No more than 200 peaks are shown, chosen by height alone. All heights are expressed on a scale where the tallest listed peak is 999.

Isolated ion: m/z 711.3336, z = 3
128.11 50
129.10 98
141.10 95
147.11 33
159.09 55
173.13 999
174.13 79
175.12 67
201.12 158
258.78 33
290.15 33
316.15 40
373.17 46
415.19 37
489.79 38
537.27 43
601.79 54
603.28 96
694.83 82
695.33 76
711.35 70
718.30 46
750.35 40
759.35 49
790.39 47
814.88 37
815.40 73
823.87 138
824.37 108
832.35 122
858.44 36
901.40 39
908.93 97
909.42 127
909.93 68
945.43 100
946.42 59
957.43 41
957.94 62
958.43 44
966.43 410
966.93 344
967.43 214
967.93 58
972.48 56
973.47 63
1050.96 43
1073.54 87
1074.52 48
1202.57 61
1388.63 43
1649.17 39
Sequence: SIDGLEEWEKLNDQNADR
Confidence: 99%
Molecular formula: C89H138N26O35; Calculated monoisotopic mass: 2130.9818 Da; Matched intensity: 78%; Stretches of unproven order: S1-I2, Q14-A16
Marked peaks: [(175.12, "y1"), (290.15, "y2"), (603.28, "y5"), (718.30, "y6"), (832.35, "y7"), (945.43, "y8"), (1073.54, "y9"), (537.27, "y9++"), (1202.57, "y10"), (601.79, "y10++"), (1388.63, "y11"), (694.83, "y11++"), (759.35, "y12++"), (823.87, "y13++"), (908.93, "y15++"), (966.43, "y16++"), (201.12, "b2"), (316.15, "b3"), (373.17, "b4"), (750.35, "y12-H2O++"), (814.88, "y13-H2O++"), (957.43, "y16-H2O++"), (957.94, "y16-NH3++"), (173.13, "a2"), (159.09, "imm. W"), (174.13, "a2 isotope"), (695.33, "y11++ isotope"), (824.37, "y13++ isotope"), (946.42, "y8 isotope"), (966.93, "y16++ isotope"), (967.43, "y16++ 2nd isotope"), (967.93, "y16++ 3rd isotope")]

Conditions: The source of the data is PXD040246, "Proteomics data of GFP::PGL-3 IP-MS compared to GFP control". This sample is of Caenorhabditis elegans origin. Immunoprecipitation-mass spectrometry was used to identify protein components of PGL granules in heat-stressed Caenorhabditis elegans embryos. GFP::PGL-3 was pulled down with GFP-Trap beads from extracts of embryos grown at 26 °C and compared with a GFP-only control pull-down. The sample: material: embryos; treatment: heat stress (26 °C); extract: GFP-Trap immunoprecipitation. Proteolysis was carried out with trypsin. Spectra were acquired by HCD fragmentation; the instrument was Orbitrap Exploris 480.